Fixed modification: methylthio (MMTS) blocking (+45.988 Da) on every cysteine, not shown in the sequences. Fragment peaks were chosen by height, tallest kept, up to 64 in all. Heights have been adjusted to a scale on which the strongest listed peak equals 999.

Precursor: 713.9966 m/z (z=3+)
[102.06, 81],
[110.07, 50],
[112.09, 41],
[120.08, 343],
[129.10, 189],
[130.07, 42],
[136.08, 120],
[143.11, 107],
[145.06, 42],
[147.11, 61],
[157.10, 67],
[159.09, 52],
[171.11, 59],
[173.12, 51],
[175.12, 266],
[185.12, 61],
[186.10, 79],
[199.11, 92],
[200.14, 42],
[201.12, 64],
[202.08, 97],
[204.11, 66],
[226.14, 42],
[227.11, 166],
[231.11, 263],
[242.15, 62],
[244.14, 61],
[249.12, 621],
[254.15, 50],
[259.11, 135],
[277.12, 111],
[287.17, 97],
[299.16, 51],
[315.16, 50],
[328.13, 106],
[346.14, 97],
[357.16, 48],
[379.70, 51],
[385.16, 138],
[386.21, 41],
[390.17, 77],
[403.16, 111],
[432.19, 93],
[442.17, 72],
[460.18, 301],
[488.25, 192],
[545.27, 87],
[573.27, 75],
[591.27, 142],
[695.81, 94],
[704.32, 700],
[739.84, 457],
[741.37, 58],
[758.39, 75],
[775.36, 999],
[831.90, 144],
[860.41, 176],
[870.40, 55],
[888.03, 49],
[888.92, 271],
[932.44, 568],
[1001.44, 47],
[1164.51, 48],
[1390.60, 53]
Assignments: 175.12: y1 | 488.25: y4 | 758.39: y7 | 379.70: y7^2 | 704.32: y12^2 | 739.84: y13^2 | 775.36: y14^2 | 831.90: y15^2 | 860.41: y16^2 | 888.92: y17^2 | 932.44: y18^2 | 277.12: b2 | 591.27: b6 | 741.37: y7-NH3 | 870.40: y8-NH3 | 1001.44: y9-NH3 | 1164.51: y10-NH3 | 1390.60: y12-NH3 | 695.81: y12-NH3^2 | 259.11: b2-H2O | 346.14: b3-H2O | 403.16: b4-H2O | 460.18: b5-H2O | 573.27: b6-H2O | 102.06: a1 | 249.12: a2 | 145.06: internal SG | 202.08: internal SGG | 242.15: internal GIA | 390.17: internal PEY | 120.08: imm F | 136.08: imm Y
Assignment: EFSGGIAAPEYMEGGRPSER (almost certain)
PTMs: none; Precursor error: -0.5 ppm; Matched intensity: 72%; Cleavages seen: 10 of 19; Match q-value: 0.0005; Neutral mass: 2138.968 Da; Order not shown by the fragments: E1-F2, P9-E13, G14-R16, P17-E19

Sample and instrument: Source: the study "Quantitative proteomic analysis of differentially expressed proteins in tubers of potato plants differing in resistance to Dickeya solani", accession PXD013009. Sampled organism(s): Solanum tuberosum. Experimental condition: material: tuber tissue. Proteins were subjected to digestion with trypsin. Mass spectrometer: Q Exactive.